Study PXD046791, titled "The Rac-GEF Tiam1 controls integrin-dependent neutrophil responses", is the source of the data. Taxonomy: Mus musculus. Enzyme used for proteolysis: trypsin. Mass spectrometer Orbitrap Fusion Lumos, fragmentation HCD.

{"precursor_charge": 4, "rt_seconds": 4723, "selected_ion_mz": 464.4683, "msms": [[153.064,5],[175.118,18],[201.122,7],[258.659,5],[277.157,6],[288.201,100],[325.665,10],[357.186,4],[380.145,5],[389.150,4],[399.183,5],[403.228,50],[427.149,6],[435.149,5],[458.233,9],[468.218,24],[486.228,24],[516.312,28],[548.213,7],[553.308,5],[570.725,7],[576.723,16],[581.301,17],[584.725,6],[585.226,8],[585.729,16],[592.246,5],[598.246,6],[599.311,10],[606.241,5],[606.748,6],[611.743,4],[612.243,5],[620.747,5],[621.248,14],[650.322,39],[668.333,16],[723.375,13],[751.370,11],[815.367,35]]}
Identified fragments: 175.12: y1 +R | 288.20: y2 +I | 403.23: y3 +D | 516.31: y4 +L | 258.66: y4(2+) | 357.19: b3 +ERA | 486.23: b4 +E | 599.31: b5 +I | 585.23: b10(2+) | 620.75: b11(2+) +A | 468.22: b4-H2O | 581.30: b5-H2O | 668.33: b6-H2O | 611.74: b11-H2O(2+) | 458.23: a4 | 201.12: internal IS | 612.24: b11-H2O(2+)+i
Ranking:
#1 ERAEISMLEGAVLDIR + an iron(III) ion in place of three protons (+52.911 Da) (site open) (strong, 90%)
Protein's organism: Schistosoma japonicum; Neutral mass: 1853.844 Da